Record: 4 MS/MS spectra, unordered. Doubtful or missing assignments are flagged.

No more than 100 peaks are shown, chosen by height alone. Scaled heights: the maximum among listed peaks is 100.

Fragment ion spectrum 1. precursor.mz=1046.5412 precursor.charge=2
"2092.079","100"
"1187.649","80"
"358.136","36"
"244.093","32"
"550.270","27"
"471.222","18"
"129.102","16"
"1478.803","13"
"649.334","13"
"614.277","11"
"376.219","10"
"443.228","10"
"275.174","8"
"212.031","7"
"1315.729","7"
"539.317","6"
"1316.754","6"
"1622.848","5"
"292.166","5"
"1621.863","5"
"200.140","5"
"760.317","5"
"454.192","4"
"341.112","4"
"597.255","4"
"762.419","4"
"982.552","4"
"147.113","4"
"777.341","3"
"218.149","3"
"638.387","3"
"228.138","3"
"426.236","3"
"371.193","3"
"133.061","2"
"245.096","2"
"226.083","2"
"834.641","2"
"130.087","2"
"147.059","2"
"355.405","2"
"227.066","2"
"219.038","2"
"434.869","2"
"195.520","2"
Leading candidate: DQNIE[+14.0157]YKPSQIIVC[+71.0371]TGAK, about even, 40%; other, about even, 60%
Measured neutral mass: 2091.068 Da
Fragment annotation: y1-H2O = 129.102 | y1-NH3 = 130.087 | y1 = 147.113 | y2-H2O = 200.140 | y2 = 218.149 | b2-H2O = 226.083 | b2-NH3 = 227.066 | b2 = 244.093 | b2 iso1 = 245.096 | y3 = 275.174 | internal-YK = 292.166 | b3-NH3 = 341.112 | b3 = 358.136 | internal-NIE[+14.0157] = 371.193 | y4 = 376.219 | internal-PSQI = 426.236 | a4 = 443.228 | b4-NH3 = 454.192 | b4 = 471.222 | internal-PSQII = 539.317 | y5 = 550.270 | b5-NH3 = 597.255 | b5 = 614.277 | internal-PSQIIV = 638.387 | y6 = 649.334 | b6-NH3 = 760.317 | y7 = 762.419 | b6 = 777.341 | y11 = 1187.649 | y12 = 1315.729 | y13 = 1478.803 | y14 = 1621.863 | parent = 2092.079

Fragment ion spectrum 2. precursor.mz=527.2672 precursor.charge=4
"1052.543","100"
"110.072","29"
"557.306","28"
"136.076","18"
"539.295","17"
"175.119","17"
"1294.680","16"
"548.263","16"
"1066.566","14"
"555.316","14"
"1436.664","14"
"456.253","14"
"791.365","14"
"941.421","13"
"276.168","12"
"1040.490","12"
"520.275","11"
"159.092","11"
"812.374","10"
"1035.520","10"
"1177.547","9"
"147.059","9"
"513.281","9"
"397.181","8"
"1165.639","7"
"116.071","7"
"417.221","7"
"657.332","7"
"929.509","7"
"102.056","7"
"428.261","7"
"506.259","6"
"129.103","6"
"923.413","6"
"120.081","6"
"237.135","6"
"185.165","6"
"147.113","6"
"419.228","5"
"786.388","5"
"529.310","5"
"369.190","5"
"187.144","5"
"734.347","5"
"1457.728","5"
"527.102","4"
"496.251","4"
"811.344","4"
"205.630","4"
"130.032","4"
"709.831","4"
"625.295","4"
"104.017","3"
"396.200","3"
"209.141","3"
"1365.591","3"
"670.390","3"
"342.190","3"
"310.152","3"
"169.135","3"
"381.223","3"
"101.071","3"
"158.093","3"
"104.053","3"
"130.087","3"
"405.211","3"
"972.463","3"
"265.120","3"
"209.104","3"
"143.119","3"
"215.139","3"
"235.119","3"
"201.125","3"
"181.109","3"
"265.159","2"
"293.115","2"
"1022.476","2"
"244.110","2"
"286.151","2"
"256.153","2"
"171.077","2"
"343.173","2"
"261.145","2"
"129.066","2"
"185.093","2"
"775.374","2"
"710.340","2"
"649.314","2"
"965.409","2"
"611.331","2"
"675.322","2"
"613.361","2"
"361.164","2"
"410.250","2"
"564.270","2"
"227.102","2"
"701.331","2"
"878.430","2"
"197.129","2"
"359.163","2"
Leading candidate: ERGITISTAHVEYETE[Methyl]TR, about even, 50%; ERGITISTAHVEYE[Methyl]TETR, about even, 40%
Positional isomers that this scan does not fully resolve.
Measured neutral mass: 2105.040 Da
Fragment annotation (best match): a1 = 102.056 | immonium H = 110.072 | immonium Y = 136.076 | y1-NH3 = 158.093 | y1 = 175.119 | internal-AH-CO = 181.109 | internal-IT-CO = 187.144 | internal-IT-H2O = 197.129 | internal-IS = 201.125 | internal-AH = 209.104 | internal-HV-CO = 209.141 | internal-IT = 215.139 | internal-HV = 237.135 | internal-EY-CO = 265.120 | y2 = 276.168 | b2 = 286.151 | internal-EY = 293.115 | internal-TAH = 310.152 | b3 = 343.173 | internal-STAH = 397.181 | y3 = 419.228 | a4 = 428.261 | b4 = 456.253 | y4 = 520.275 | a5 = 529.310 | b5-H2O = 539.295 | b5 = 557.306 | y5 = 649.314 | b6 = 670.390 | y11 2+ = 675.322 | y12-H2O 2+ = 709.831 | y13 2+ = 775.374 | y6 = 812.374 | y7-H2O = 923.413 | b9 = 929.509 | y7 = 941.421 | y8-H2O = 1022.476 | y8 = 1040.490 | b10 = 1066.566 | b11 = 1165.639 | y9 = 1177.547 | b12 = 1294.680 | y12 = 1436.664 | b13 = 1457.728

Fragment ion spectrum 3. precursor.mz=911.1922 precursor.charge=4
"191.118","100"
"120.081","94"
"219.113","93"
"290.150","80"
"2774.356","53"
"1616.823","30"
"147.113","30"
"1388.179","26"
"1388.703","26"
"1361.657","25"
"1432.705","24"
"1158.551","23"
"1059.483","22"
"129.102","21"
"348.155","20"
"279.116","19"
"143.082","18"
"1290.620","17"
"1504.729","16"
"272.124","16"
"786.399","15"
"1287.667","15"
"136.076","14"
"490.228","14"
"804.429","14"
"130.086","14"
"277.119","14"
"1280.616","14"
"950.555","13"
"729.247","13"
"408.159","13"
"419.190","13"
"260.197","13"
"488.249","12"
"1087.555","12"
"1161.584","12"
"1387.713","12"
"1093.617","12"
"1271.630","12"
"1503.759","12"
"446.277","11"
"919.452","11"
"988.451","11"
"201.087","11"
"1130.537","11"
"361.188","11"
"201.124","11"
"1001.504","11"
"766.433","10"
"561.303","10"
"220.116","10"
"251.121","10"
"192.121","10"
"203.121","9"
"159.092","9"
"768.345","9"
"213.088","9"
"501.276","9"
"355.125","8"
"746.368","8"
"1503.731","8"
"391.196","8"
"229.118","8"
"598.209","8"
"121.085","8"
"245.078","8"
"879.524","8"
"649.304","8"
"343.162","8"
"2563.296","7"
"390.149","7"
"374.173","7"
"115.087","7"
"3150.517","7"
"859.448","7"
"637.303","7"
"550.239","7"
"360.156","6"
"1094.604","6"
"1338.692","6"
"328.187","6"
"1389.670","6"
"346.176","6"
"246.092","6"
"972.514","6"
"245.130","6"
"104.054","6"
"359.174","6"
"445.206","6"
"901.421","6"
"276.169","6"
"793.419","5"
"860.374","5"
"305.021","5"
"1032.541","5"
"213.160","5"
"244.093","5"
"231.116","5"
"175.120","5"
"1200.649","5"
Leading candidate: AFAAEFMVPDFKQEDQAVIAAAEELDKDDWLK as its M+1 isotope, about even, 55%; AFAAEFMVPDFKQEDQ[Deamidated]AVIAAAEELDKDDWLK, less likely, 15%; AFAAEFMVPDFKQ[Deamidated]EDQAVIAAAEELDKDDWLK, less likely, 15%
Measured neutral mass: 3640.740 Da (M+1 peak)
Fragment annotation (best match): immonium M = 104.054 | internal-AA-CO = 115.087 | immonium F = 120.081 | immonium F iso1 = 121.085 | y1-H2O = 129.102 | y1-NH3 = 130.086 | internal-AA = 143.082 | y1 = 147.113 | immonium W = 159.092 | a2 = 191.118 | a2 iso1 = 192.121 | internal-AE = 201.087 | internal-LD-CO = 201.124 | internal-MV-CO = 203.121 | internal-PD = 213.088 | internal-VI = 213.160 | b2 = 219.113 | b2 iso1 = 220.116 | internal-LD = 229.118 | internal-MV = 231.116 | internal-DQ = 244.093 | internal-ED = 245.078 | internal-FM-CO = 251.121 | y2 = 260.197 | internal-AAE = 272.124 | internal-FK = 276.169 | internal-EF = 277.119 | internal-FM = 279.116 | b3 = 290.150 | internal-AAAE = 343.162 | internal-AEF = 348.155 | internal-PDF = 360.156 | b4 = 361.188 | internal-EFM-H2O = 390.149 | internal-DFK = 391.196 | internal-EFM = 408.159 | internal-FAAE = 419.190 | y3 = 446.277 | internal-PDFK = 488.249 | b5 = 490.228 | y4 = 561.303 | b6 = 637.303 | b7 = 768.345 | y6 = 804.429 | y7 = 919.452 | y8 = 1032.541 | y9 = 1161.584 | y10 = 1290.620 | y11 = 1361.657 | y12 = 1432.705 | y13 = 1503.731 | y13 iso1 = 1504.729 | y14 = 1616.823 | y24 = 2774.356

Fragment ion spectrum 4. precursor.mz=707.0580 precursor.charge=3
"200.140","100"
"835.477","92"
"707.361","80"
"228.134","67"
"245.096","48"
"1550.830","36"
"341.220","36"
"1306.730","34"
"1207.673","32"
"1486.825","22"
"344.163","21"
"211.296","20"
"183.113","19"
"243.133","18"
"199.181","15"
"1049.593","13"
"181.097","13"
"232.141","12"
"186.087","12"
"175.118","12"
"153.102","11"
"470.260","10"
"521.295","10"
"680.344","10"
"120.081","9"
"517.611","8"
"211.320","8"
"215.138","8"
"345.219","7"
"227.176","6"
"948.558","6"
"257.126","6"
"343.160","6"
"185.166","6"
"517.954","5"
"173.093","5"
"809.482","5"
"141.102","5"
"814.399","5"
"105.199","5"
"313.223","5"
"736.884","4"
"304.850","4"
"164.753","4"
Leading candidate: NLIEVPM[Oxidation]VGTTIPHE[Methyl]IIGR, highly likely, 85%; other, less likely, 15%
Measured neutral mass: 2118.152 Da
Residues whose order the peaks leave open: N1-L2, P6-M7, G9-T10, P13-I16
Fragment annotation: y1 = 175.118 | internal-LI-CO = 199.181 | a2 = 200.140 | internal-TI = 215.138 | internal-LI = 227.176 | b2 = 228.134 | y2 = 232.141 | internal-IE = 243.133 | internal-PM[Oxidation] = 245.096 | a3 = 313.223 | b3 = 341.220 | internal-VPM[Oxidation] = 344.163 | y3 = 345.219 | b4 = 470.260 | y7 = 835.477 | y8 = 948.558 | y9 = 1049.593 | y11 = 1207.673 | y12 = 1306.730 | y14-CH4SO = 1486.825 | y14 = 1550.830

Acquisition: The material is from Bacillus subtilis subsp. subtilis str. 168. Proteolysis: trypsin. Recorded on Q Exactive.